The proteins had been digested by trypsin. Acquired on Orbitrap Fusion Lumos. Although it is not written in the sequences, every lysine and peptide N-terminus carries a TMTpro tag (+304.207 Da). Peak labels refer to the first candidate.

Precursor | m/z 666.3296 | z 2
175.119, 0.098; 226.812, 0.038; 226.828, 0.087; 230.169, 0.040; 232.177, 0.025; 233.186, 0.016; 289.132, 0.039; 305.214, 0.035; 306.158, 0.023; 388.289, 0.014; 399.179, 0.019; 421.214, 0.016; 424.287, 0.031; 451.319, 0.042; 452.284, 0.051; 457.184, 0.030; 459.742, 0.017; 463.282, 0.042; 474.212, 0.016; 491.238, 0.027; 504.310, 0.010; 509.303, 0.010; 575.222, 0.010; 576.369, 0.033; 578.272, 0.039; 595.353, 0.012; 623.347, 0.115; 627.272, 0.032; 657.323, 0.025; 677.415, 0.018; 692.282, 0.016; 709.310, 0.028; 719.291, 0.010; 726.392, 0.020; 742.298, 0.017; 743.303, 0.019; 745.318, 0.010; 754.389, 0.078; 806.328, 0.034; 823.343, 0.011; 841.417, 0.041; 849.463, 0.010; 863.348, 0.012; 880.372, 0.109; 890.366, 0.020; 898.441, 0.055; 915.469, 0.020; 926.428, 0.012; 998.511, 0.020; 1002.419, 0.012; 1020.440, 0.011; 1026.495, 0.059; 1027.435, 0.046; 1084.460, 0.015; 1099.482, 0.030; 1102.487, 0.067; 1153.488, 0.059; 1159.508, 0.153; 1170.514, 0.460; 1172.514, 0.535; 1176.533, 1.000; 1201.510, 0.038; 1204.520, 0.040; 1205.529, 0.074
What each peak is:
ion	m/z
y1	175.119
y2-NH3	289.132
tag ion	305.214
y2	306.158
a1	424.287
b1	452.284
y4-NH3	474.212
y4	491.238
b2	509.303
y5	578.272
a3	595.353
b3	623.347
p-H2O++	657.323
y6-NH3	692.282
y6	709.310
a4	726.392
b4	754.389
y7-NH3	806.328
y7	823.343
b5	841.417
y8-NH3	863.348
y8	880.372
b6	898.441
b7	1026.495
Interpretation: FGNMSGQMR (confident, 99%)
Elemental formula: C49[13C]7H91N15[15N]2O16S2
Calculated mass: 1330.6447 Da
Matched intensity: 24%
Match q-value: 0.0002
Precursor neutral mass: 1330.645 Da
Residues the ladder does not order: none